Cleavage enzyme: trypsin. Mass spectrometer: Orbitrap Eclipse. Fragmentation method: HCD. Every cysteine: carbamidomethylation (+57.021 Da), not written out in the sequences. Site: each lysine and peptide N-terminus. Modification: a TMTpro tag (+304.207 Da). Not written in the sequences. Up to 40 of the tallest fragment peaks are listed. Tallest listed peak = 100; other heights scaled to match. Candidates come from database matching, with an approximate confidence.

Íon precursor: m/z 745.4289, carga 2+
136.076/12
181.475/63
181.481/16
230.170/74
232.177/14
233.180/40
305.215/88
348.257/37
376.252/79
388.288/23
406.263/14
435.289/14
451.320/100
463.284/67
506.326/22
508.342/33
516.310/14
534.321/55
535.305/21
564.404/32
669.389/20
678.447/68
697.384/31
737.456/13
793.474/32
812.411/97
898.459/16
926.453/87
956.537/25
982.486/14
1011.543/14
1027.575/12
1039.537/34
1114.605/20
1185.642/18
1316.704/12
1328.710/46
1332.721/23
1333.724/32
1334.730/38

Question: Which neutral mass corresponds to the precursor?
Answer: It is 1488.843 Da, since (m/z − 1.00728) × 2 gives that value.

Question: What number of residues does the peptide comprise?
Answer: Its length is 8 residues.

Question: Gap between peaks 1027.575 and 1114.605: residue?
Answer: The difference is 87.030, which corresponds to serine (S), residue mass 87.032.

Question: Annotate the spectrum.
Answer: 451.320 -> y1+ +K | 564.404 -> y2+ +L | 678.447 -> y3+ +N | 793.474 -> y4+ +N[+0.9840] | 956.537 -> y5+ +Y | 1027.575 -> y6+ +A | 1114.605 -> y7+ +S | 376.252 -> b1+ +A | 463.284 -> b2+ +S | 534.321 -> b3+ +A | 697.384 -> b4+ +Y | 812.411 -> b5+ +N[+0.9840] | 926.453 -> b6+ +N | 1039.537 -> b7+ +L | 516.310 -> b3-H2O+ | 348.257 -> a1+ | 435.289 -> a2+ | 506.326 -> a3+ | 669.389 -> a4+ | 898.459 -> a6+ | 1011.543 -> a7+ | 136.076 -> Y immonium | 305.215 -> tag ion

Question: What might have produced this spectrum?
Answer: ASAYN[+0.9840]NLK
Chance of being right: 99%

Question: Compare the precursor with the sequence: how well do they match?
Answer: Theoretical m/z = 745.4289, thus error = -0.1 ppm.

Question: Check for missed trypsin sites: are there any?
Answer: Zero.